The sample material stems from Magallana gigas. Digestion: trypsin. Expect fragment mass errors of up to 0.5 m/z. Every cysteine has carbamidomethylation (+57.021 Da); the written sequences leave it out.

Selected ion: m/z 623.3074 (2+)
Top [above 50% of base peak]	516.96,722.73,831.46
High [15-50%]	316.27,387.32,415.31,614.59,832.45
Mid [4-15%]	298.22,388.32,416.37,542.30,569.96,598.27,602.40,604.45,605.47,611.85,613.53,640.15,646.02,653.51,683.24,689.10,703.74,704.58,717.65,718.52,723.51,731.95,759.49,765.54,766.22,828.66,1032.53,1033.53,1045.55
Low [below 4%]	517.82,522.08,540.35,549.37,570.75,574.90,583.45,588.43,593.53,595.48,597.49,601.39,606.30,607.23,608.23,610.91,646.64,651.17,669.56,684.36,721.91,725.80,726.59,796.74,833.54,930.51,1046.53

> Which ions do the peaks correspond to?
- 298.22: b3-H2O+
- 316.27: b3+
- 387.32: a4+
- 415.31: b4+
- 549.37: y4+
- 583.45: b6+
- 614.59: parent-H2O++
- 831.46: y7+
- 832.45: y7+ isotope
- 930.51: y8+
- 1045.55: y9+
- 1046.53: y9+ isotope

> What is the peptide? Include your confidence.
- LSDVPANSEWK | almost certain